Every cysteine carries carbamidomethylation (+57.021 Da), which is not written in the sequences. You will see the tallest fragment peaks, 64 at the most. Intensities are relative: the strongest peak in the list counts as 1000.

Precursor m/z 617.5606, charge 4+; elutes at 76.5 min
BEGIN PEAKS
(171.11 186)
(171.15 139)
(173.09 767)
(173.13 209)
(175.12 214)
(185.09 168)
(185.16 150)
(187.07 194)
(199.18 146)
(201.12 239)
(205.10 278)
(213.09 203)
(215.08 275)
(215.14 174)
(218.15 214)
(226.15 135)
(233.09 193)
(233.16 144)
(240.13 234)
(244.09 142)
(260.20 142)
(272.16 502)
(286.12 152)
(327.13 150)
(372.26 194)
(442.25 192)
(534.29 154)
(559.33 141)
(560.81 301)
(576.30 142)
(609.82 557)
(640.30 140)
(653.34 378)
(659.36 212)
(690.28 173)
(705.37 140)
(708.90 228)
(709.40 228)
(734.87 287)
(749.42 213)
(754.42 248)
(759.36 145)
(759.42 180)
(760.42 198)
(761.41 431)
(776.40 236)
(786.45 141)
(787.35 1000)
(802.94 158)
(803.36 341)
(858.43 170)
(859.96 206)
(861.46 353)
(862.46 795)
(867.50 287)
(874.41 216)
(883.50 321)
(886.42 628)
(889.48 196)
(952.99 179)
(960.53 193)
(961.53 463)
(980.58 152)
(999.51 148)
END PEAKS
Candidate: MTATGTGENSTVAEHLIAQHSAIK (confidence 99%)
Chemical formula: C103H171N31O37S
Share of listed intensity explained: 21%
Cleavages seen: 12 of 23
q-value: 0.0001
Source protein: COP9 signalosome complex subunit 6 (COPS6, A0A671Y379)
Residues: 207-230
Organism: Sparus aurata
Neutral mass: 2466.213 Da
Order not fixed by the main ion series: M1-T2, A3-T6, G7-E8, A13-E14, A18-A22, I23-K24
Peak labels: 260.20 y(2), 754.42 y(7), 867.50 y(8), 980.58 y(9), 559.33 y(10)(2+), 659.36 y(12)(2+), 708.90 y(13)(2+), 759.42 y(14)(2+), 802.94 y(15)(2+), 859.96 y(16)(2+), 952.99 y(18)(2+), 233.09 b(2), 201.12 y(4)-17(2+), 215.08 b(2)-18, 286.12 b(3)-18, 205.10 a(2), 709.40 y(13)(2+) iso1

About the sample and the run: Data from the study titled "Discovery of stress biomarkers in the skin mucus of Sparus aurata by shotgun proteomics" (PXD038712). The sample derives from Sparus aurata. Sample details: material: skin mucus; treatment: hypoxia. Digestion of the proteins employed trypsin. The spectra were recorded on Q Exactive.